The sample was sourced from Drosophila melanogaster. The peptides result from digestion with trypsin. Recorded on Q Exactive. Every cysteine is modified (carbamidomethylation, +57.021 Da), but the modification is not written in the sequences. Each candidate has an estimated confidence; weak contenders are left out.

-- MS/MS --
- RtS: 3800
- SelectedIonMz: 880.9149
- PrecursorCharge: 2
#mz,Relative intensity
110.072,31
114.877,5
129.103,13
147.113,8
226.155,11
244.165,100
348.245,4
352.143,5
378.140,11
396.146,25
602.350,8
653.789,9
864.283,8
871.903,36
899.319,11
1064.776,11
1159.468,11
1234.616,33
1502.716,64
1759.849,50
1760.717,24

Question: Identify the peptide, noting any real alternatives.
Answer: EEHMDQEFISASLPK
Confidence: firm, 99%
Runners-up: n/a

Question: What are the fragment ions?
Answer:
110.072,imm H
129.103,y1-H2O
147.113,y1
226.155,y2-H2O
244.165,y2
378.140,b3-H2O
396.146,b3
602.350,y6
871.903,precursor-H2O++
899.319,b7
1159.468,b9
1234.616,y11
1502.716,y13

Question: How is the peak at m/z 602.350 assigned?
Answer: Peak m/z 602.350 -> y6: the last 6 residues (SASLPK), charge 1+.